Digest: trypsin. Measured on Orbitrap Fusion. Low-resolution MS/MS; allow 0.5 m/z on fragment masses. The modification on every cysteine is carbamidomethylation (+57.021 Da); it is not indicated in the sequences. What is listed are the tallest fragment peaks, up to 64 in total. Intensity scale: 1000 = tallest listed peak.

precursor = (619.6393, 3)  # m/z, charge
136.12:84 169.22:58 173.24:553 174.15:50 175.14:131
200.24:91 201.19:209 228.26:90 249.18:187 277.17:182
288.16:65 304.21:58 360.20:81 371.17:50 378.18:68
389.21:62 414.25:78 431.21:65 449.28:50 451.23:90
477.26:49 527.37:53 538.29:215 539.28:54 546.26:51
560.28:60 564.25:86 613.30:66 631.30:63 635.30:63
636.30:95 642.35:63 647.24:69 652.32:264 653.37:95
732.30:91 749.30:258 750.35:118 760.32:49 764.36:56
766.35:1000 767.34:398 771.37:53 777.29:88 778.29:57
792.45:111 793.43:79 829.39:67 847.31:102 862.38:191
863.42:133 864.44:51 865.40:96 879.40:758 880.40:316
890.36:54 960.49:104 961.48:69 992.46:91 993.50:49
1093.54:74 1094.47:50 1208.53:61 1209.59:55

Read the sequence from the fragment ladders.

Charge 3+ and m/z 619.6393 put the neutral mass of the precursor at 1855.896 Da.

For the y series, read from the C-terminus and start from water plus a proton (19.018):
y1 175.14: +156.12 = R
y2 304.21: +129.07 = E
y3 451.23: +147.02 = F
y4 538.29: +87.06 = S
y5 652.32: +114.03 = N
y6 766.35: +114.03 = N
y7 879.40: +113.05 = L/I
y8 992.46: +113.06 = L/I
y9 1093.54: +101.08 = T
y10 1208.53: +114.99 = D
Beyond the last y ion, up to the whole peptide (MH+): 648.37 = an unread stretch

From a start of one proton (1.007), the b ions read from the N-terminal end:
b2 201.19: +200.18 = a gap that may be A + E, or L/I + S, or T + V (this step gives no order)
b4 477.26: +276.07 = a gap that may be E + F, or E + M(+15.99), or L/I + Y (this step gives no order)
b? 764.36: +287.10 = a gap that may be M + R, or T + W (this step gives no order)
b? 865.40: +101.04 = T

Between the cleavages of b 477.26 and y 1208.53, by the precursor mass: 172.12 = a gap that may be A + T, or D + G (this step gives no order)

That gives (200.18 Da)(276.07 Da)(172.12 Da)DTLLNNSFER; these steps do not settle the rest. Read L as L or I.

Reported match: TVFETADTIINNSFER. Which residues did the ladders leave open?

Gap 200.18 -> TV (200.116)
Gap 276.07 -> FE (276.111)
Gap 172.12 -> TA (172.085)
Whole peptide: calculated 1855.895 Da, measured 1855.896.

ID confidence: 0.99
Peak assignments:
mz,ion
173.24,a2
175.14,y1
201.19,b2
304.21,y2
449.28,a4
451.23,y3
477.26,b4
538.29,y4
539.28,y4 isotope
546.26,b10^2
560.28,b5-18
635.30,y5-17
652.32,y5
653.37,y5 isotope
749.30,y6-17
750.35,y6-17 isotope
764.36,b7
766.35,y6
767.34,y6 isotope
777.29,b14^2
829.39,y14^2
847.31,b8-18
862.38,y7-17
863.42,y7-17 isotope
865.40,b8
879.40,y7
880.40,y7 isotope
960.49,b9-18
961.48,b9-18 isotope
992.46,y8
993.50,y8 isotope
1093.54,y9
1094.47,y9 isotope
1208.53,y10
1209.59,y10 isotope